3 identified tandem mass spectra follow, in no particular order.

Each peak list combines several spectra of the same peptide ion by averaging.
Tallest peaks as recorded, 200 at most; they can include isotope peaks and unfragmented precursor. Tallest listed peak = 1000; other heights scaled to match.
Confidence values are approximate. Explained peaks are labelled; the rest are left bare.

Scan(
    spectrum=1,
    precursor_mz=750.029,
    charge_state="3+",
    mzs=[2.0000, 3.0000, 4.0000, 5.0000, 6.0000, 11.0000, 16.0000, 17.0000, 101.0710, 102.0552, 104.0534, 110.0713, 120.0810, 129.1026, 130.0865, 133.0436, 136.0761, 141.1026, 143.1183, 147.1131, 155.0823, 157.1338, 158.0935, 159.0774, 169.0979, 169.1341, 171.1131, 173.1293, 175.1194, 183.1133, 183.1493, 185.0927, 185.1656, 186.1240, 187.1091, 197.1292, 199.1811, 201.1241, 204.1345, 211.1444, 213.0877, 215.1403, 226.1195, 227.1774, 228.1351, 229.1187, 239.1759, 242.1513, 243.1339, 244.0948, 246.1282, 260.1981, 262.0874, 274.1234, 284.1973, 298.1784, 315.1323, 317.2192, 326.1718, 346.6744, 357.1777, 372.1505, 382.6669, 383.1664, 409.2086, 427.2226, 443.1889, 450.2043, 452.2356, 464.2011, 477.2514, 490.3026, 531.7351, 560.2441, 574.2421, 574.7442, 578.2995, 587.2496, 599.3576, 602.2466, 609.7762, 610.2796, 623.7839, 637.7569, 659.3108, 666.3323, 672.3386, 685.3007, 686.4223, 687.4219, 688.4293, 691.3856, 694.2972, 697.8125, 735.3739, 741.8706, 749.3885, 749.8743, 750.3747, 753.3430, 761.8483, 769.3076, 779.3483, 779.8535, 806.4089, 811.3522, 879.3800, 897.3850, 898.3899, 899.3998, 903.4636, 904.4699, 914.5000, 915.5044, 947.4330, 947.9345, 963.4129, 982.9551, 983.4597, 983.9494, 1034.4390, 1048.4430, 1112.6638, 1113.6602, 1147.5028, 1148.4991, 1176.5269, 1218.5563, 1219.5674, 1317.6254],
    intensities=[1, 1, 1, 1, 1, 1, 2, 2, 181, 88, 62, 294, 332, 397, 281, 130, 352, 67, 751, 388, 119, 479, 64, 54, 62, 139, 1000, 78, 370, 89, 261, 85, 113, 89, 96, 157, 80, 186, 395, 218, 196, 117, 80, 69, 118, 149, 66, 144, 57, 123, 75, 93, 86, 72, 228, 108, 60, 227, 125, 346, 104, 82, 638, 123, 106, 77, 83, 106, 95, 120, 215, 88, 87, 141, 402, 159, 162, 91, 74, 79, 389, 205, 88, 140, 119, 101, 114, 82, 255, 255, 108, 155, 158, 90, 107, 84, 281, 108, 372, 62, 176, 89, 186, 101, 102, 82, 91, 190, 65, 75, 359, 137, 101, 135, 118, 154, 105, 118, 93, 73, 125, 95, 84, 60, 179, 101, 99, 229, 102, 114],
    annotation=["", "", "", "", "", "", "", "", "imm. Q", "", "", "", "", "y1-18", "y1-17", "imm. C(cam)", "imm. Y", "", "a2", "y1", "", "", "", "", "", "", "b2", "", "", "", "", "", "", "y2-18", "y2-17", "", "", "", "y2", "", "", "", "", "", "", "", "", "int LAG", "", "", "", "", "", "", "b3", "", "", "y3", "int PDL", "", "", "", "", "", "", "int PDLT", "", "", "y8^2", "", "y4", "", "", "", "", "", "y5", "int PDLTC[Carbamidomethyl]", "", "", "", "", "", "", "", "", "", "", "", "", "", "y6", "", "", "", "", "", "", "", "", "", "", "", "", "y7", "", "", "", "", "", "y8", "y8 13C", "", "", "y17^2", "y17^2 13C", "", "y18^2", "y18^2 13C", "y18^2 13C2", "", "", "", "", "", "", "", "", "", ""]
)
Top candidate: VALAGAQDYYGVVPDLTC[Carbamidomethyl]LGK with a potassium ion in place of a proton (+37.956 Da); the site is not settled
Assignment confidence: 99%
From protein: Glutamate-1-semialdehyde 2,1-aminomutase (hemL, P23893)

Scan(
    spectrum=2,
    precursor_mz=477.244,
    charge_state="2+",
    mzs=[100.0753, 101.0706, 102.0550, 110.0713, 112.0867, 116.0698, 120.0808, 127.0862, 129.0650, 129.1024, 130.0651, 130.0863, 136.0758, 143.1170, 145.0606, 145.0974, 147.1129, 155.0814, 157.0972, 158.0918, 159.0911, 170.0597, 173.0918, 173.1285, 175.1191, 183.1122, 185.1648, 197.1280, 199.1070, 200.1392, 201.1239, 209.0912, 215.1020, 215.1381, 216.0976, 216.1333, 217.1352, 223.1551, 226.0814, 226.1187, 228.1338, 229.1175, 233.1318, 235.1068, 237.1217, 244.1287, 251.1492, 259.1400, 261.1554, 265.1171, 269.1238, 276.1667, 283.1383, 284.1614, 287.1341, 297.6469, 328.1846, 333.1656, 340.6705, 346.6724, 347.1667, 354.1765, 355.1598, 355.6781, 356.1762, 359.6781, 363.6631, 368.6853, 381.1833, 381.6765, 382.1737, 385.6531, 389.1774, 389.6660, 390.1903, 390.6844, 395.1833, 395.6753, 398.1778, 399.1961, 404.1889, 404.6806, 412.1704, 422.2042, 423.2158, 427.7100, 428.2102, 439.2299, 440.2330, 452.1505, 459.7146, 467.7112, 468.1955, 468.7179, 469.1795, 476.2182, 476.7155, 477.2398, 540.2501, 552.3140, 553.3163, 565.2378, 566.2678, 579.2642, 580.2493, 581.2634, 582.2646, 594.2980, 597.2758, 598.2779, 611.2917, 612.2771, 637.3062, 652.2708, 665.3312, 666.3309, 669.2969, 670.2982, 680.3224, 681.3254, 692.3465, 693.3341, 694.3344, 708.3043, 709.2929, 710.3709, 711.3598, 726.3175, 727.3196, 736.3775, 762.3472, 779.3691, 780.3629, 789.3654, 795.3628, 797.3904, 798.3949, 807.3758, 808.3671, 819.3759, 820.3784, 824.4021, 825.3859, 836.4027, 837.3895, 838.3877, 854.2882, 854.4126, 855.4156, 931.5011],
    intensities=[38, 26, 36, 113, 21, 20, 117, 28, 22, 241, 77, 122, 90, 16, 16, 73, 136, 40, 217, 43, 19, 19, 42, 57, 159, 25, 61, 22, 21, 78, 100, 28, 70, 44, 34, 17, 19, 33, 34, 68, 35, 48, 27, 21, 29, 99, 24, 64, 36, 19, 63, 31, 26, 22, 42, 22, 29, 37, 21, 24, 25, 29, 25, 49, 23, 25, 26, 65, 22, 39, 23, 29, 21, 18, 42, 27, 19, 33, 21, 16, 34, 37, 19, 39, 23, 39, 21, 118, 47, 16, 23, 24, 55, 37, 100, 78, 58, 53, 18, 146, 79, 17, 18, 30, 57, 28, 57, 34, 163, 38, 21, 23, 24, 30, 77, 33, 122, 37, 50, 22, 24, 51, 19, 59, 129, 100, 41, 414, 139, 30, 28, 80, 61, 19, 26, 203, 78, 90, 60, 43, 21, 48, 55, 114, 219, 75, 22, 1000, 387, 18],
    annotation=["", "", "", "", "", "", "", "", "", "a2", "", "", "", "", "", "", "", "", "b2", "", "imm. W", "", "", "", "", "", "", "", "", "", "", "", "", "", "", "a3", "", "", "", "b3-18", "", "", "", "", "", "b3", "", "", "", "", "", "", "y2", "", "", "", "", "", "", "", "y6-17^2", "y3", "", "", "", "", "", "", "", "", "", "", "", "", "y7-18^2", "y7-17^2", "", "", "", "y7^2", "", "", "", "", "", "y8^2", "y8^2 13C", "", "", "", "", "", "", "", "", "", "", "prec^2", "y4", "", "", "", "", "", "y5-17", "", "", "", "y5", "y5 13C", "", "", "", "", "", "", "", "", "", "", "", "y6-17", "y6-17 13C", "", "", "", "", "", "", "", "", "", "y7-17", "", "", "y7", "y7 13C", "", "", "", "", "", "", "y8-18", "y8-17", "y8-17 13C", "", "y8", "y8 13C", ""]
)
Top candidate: VGSLGWANK with a sodium ion in place of a proton (+21.982 Da); the site is not settled
Assignment confidence: 99%
From protein: Outer membrane porin C (ompC, P06996)

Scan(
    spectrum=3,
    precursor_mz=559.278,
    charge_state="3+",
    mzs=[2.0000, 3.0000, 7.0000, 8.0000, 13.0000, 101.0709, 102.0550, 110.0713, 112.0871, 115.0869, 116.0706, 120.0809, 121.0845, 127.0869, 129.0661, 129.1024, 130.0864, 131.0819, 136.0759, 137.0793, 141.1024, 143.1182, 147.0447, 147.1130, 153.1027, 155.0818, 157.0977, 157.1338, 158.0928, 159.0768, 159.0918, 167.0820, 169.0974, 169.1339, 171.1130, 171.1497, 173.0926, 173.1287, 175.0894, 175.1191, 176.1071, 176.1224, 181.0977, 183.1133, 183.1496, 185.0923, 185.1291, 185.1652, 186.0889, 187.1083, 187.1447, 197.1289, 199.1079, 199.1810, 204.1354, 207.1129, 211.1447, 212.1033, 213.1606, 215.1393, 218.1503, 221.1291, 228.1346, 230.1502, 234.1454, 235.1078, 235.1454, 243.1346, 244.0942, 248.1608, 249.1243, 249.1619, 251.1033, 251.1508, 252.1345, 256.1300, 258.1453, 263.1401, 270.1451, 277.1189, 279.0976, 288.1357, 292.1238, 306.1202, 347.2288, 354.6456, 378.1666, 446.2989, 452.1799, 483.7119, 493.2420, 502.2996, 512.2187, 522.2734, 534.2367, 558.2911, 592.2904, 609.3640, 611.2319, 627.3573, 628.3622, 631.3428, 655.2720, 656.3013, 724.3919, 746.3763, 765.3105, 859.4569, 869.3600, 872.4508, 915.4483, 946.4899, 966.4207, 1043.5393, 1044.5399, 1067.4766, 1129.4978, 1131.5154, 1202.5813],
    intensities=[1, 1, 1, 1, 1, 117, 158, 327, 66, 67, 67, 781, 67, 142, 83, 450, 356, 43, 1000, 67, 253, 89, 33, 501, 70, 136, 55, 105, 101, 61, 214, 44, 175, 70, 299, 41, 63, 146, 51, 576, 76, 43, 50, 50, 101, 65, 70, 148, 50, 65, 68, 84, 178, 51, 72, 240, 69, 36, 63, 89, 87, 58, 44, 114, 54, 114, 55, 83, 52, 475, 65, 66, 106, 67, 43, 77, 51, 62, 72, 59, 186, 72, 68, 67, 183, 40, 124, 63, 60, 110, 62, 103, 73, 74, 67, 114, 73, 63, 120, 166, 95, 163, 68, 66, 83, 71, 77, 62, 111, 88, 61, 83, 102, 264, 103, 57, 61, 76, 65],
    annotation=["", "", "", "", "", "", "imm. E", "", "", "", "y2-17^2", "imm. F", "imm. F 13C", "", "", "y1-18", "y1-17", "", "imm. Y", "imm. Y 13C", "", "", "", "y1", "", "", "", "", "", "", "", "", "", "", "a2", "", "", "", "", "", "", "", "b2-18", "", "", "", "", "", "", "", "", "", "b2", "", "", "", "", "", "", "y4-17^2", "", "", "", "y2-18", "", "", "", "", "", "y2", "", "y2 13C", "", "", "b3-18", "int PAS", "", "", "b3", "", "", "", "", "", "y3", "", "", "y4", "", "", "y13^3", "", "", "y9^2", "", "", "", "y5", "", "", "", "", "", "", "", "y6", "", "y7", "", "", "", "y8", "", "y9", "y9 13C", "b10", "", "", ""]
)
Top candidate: TPASFEPSIDYVVTK plus a sodium ion in place of a proton (+21.982 Da), site not determined
Assignment confidence: 99%
From protein: Carbamoyl phosphate synthase large chain (carB, P00968)

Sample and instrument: Species sampled: Escherichia coli. Tandem mass spectra were obtained by HCD.